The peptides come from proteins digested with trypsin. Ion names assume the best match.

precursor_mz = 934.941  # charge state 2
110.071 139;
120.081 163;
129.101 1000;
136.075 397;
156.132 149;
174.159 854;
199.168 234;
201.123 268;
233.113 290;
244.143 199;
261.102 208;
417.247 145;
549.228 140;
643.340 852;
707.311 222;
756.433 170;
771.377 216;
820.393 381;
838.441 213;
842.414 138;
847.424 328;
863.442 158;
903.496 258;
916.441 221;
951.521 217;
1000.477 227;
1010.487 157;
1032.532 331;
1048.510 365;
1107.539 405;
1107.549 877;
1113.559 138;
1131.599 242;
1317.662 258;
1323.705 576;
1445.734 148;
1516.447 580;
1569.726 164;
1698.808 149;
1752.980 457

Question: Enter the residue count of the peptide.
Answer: 17 residues.

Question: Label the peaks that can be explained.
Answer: {"y4": 417.25, "y6": 643.34, "y7": 756.43, "y8": 903.50, "y9": 1032.53, "y10": 1131.60, "y12": 1317.66, "y14": 1445.73, "y1-H2O": 129.10, "y2-NH3": 201.12, "imm. F": 120.08, "imm. Y": 136.08}

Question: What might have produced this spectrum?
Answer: EMYGAGEVEFLPEAQAK
Conf.: very strong
Other candidates: none

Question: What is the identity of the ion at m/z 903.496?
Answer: The annotation at m/z 903.496 is y8, which stands for the last 8 residues (FLPEAQAK), charge 1+.

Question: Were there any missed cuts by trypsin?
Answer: There are none.